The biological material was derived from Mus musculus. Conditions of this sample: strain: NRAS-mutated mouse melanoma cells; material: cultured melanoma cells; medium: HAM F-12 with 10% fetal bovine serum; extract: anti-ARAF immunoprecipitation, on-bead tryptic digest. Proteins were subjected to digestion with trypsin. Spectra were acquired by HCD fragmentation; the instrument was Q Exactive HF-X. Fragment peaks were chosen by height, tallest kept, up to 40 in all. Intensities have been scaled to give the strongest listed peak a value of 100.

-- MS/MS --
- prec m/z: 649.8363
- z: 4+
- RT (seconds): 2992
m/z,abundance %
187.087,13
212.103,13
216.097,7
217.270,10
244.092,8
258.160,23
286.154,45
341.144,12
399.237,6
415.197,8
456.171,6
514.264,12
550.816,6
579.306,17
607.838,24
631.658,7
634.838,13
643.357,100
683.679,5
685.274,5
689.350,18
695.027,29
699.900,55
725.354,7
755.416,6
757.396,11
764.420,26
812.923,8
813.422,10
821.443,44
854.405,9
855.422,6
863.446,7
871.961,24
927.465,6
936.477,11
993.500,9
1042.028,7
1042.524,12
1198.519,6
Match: VWLDPNETNEIANANSRQQIRK (0.99)
Chemical formula: C110H178N36O37
Calculated monoisotopic mass: 2595.3154 Da
Precursor error: +0.3 ppm
Explained intensity: 87%
Cleavages seen: 12 of 21
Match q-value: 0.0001
Protein's organism: Mus musculus
Marked peaks:
- 643.357: y11++
- 699.900: y12++
- 286.154: b2+
- 821.443: y14++
- 695.027: y18+++
- 764.420: y13++
- 871.961: y15++
- 607.838: y10++
- 258.160: a2+
- 634.838: y11-NH3++
- 212.103: PN internal
- 514.264: b4+
- 1042.524: y18++ isotope
- 341.144: PNE internal
- 936.477: y16++
- 813.422: y14-NH3++ isotope
- 854.405: b7+
- 993.500: y17++
- 415.197: WLD internal
- 244.092: NE internal
- 812.923: y14-NH3++
- 725.354: b6+
- 1042.028: y18++
- 863.446: y15-NH3++
- 216.097: TN internal
- 927.465: y16-H2O++
- 1198.519: b10+
- 550.816: y9++
- 755.416: y13-H2O++
- 456.171: DPNE internal
- 399.237: b3+
- 685.274: PNETNE internal